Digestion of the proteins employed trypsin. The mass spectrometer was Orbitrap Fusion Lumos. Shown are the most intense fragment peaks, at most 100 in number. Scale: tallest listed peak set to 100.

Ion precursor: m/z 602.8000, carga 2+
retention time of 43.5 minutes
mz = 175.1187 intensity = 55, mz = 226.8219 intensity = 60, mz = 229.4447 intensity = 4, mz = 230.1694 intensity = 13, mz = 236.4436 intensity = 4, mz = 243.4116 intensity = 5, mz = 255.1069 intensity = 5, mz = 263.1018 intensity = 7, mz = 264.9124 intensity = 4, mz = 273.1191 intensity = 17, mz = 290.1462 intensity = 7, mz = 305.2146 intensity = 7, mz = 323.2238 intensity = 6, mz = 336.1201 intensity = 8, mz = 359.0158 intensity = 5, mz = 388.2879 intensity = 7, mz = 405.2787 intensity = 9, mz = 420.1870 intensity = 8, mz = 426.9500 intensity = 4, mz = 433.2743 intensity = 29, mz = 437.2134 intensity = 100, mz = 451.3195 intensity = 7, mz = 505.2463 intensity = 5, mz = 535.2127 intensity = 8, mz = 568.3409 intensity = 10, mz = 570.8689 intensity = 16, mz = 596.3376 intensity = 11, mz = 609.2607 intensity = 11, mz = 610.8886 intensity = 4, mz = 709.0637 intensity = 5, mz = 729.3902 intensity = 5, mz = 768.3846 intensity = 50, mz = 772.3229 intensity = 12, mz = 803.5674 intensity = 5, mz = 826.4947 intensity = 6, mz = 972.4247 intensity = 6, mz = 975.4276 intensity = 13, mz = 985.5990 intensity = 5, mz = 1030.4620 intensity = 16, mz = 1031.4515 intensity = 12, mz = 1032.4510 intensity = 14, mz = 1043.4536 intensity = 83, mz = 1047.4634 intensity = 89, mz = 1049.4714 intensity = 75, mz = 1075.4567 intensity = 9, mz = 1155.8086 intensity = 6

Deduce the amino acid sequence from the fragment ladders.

The 2+ precursor ion, m/z 602.8000, has neutral mass 1203.585 Da.

y series, C-terminal residue first, counted from water plus a proton (19.018):
y1 175.1187: +156.1009 = R
y2 290.1462: +115.0275 = D
y3 437.2134: +147.0672 = F
y5 609.2607: +172.0473 = a gap consistent with D + G
y6 772.3229: +163.0622 = Y
Between the last y ion and the whole peptide (MH+): 432.27 = Q with the terminal +304.21

b-ion series, N-terminus onward, starting at 1.007 (a proton):
b1 433.2743: +432.2670 = Q with the terminal +304.21
b2 596.3376: +163.0633 = Y
b4 768.3846: +172.0470 = a gap consistent with D + G
b6 1030.4620: +262.0774 = a gap consistent with D + F, or D + M(+15.99), or M + M
From: last b ion; to: whole peptide (MH+ - H2O); difference: 156.12 = R

Partial sequence: [TMTpro]-QY{172.0470}FDR.

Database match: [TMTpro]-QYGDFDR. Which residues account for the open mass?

172.0470 Da is GD, whose residues add up to 172.048.
Whole peptide: calculated 1203.584 Da, measured 1203.585.

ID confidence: high
Assigned peaks: y1 175.1187 | int. DF 263.1018 | y2-NH3 273.1191 | y2 290.1462 | tag ion 305.2146 | int. YGD 336.1201 | a1 405.2787 | y3-NH3 420.1870 | b1 433.2743 | y3 437.2134 | y4-NH3 535.2127 | a2 568.3409 | b2 596.3376 | y5 609.2607 | b4 768.3846 | y6 772.3229 | b6 1030.4620